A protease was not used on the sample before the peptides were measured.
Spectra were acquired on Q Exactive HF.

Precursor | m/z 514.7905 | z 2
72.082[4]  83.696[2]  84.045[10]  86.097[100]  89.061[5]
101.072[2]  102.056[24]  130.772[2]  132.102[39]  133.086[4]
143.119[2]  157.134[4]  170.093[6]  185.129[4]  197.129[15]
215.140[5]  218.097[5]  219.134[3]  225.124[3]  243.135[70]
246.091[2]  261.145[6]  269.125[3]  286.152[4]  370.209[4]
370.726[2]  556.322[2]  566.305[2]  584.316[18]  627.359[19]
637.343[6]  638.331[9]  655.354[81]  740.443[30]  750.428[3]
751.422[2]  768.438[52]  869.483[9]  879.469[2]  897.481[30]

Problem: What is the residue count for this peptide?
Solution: The peptide has 9 residues.

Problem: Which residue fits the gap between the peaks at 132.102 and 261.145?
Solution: The two peaks differ by 129.043; this matches glutamate (E), residue mass 129.043.

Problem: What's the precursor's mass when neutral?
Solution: From (m/z − 1.00728) × 2 we get 1027.566 Da.

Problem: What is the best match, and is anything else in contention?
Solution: ERLGQALEL - very strong, 99%

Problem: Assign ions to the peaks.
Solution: 132.102 is y1, 261.145 is y2, 286.152 is b2, 584.316 is b5, 655.354 is b6, 768.438 is b7, 897.481 is b8, 243.135 is y2-H2O, 269.125 is b2-NH3, 566.305 is b5-H2O, 637.343 is b6-H2O, 638.331 is b6-NH3, 750.428 is b7-H2O, 879.469 is b8-H2O, 102.056 is a1, 556.322 is a5, 627.359 is a6, 740.443 is a7, 869.483 is a8, 157.134 is internal AL-CO, 185.129 is internal AL, 370.209 is internal LGQA, 84.045 is Imm-E-H2O, 86.097 is Imm-L/I, 101.072 is Imm-Q

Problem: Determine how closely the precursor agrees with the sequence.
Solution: theoretical_mz=514.7904; error=+0.2 ppm.

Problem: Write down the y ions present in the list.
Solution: y1 and y2.

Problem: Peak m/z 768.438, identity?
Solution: The signal at m/z 768.438 is annotated b7: the first 7 residues (ERLGQAL), charge 1+.